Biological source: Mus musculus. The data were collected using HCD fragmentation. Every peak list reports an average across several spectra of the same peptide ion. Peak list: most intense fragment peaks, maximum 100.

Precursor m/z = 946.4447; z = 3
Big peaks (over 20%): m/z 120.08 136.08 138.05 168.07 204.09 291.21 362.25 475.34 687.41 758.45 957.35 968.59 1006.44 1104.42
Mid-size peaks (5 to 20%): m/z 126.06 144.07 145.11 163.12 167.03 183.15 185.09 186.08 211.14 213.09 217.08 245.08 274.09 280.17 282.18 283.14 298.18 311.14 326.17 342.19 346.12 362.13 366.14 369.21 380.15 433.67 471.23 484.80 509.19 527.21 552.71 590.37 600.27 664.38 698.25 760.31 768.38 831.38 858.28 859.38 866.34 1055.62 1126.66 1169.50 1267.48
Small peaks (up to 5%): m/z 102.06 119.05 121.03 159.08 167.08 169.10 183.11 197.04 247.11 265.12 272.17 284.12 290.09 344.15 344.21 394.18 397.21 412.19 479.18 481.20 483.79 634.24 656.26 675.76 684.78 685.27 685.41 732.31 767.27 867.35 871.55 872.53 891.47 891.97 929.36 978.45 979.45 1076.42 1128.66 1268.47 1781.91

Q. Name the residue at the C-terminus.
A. K, that is, lysine.

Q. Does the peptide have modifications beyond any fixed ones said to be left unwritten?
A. Yes - an iTRAQ 4-plex tag on the N-terminus, phosphorylation on S3, carbamidomethylation on C6 and an iTRAQ 4-plex tag on K23.

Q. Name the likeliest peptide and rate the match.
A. {"(itraq4)-AGS(ph)EEC(cam)VFYTDEVASPLAPDLAK(itraq4)": "very strong, 99%"}

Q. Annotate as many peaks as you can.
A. 102.06: imm. E, 120.08: imm. F, 136.08: imm. Y, 145.11: intact tag, 159.08: internal AS, 167.08: internal SP-H2O, 169.10: internal AP, 183.15: internal PL-CO, 185.09: internal SP, 211.14: internal PL, 213.09: internal PD, 217.08: internal TD, 245.08: internal DE, 247.11: internal YT-H2O, 265.12: internal YT, 280.17: internal SPL-H2O, 282.18: internal PLA, 283.14: internal FY-CO, 284.12: internal APD, 291.21: y1, 298.18: internal SPL, 311.14: internal FY, 326.17: internal PDL, 342.19: b3-H3PO4, 344.15: internal DEV, 344.21: y5++, 346.12: internal TDE, 362.13: internal YTD-H2O, 362.25: y2, 369.21: internal ASPL, 380.15: internal YTD, 394.18: internal FYT-H2O, 397.21: internal LAPD, 412.19: internal FYT, 471.23: b4-H3PO4, 475.34: y3, 484.80: y8++, 509.19: internal YTDE, 527.21: internal FYTD, 590.37: y4, 600.27: b5-H3PO4, 687.41: y5, 698.25: b5, 758.45: y6, 760.31: b6-H3PO4, 858.28: b6, 929.36: a7, 957.35: b7, 968.59: y8, 1006.44: b8-H3PO4, 1055.62: y9, 1076.42: a8, 1104.42: b8, 1126.66: y10, 1169.50: b9-H3PO4, 1267.48: b9, 1268.47: b9 iso1

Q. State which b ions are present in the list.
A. b5, b6, b7, b8 and b9.

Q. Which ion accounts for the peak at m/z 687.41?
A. m/z 687.41: y5, the last 5 residues (PDLAK), charge 1+.

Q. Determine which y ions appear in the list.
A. y1, y2, y3, y4, y5, y6, y8, y9 and y10.

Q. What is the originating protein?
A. Protein MTSS 2 (Mtss2, Q6P9S0), residues 573 to 595.